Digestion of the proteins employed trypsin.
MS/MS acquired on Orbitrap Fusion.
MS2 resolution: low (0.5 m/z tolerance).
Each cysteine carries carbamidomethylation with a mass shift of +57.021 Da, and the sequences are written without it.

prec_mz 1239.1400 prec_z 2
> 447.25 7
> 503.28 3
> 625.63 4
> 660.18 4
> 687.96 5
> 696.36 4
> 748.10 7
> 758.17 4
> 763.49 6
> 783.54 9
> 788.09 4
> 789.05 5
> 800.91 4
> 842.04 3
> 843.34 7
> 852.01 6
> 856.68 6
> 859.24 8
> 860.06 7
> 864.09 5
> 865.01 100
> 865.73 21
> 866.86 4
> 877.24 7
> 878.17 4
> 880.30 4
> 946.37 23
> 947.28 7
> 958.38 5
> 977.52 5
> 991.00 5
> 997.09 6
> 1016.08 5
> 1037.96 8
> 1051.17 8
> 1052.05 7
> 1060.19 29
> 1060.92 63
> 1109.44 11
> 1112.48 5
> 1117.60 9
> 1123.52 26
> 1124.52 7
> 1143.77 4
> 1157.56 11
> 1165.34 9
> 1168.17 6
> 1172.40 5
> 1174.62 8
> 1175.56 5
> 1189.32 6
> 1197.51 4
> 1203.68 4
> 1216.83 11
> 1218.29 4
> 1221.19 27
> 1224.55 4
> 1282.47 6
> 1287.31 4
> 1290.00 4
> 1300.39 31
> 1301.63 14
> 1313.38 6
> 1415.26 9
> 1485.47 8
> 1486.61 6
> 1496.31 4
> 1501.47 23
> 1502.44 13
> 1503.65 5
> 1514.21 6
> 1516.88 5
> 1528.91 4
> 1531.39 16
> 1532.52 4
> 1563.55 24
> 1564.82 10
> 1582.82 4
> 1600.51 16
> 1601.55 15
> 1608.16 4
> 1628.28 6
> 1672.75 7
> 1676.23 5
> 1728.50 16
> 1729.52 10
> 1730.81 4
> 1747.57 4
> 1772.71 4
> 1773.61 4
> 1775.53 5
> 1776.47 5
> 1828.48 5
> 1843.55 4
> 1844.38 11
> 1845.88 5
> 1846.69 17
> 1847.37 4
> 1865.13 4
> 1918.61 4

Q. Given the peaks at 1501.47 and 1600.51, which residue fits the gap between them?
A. A gap of 99.04 fits valine (V), residue mass 99.07.

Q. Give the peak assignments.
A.
| m/z | ion |
|---|---|
| 946.37 | y10 |
| 1300.39 | y13 |
| 1501.47 | y15 |
| 1600.51 | y16 |
| 1728.50 | y18 |
| 865.01 | y18(2+) |
| 1843.55 | y19 |
| 1060.92 | y21(2+) |
| 1117.60 | y22(2+) |
| 1174.62 | y23(2+) |
| 877.24 | b8 |
| 1531.39 | b14 |
| 1775.53 | b16 |
| 1846.69 | b17 |
| 1282.47 | y13-H2O |
| 1165.34 | y23-H2O(2+) |
| 788.09 | b7-H2O |
| 1828.48 | b17-H2O |
| 1747.57 | a16 |
| 878.17 | b8+i |
| 947.28 | y10+i |
| 1502.44 | y15+i |
| 1532.52 | b14+i |
| 1601.55 | y16+i |
| 1729.52 | y18+i |
| 1776.47 | b16+i |

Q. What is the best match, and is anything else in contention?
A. ELDYLDGAVSNPTRPFAAIVGGSK
How sure: confident, 99%

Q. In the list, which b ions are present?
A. b8, b14, b16 and b17.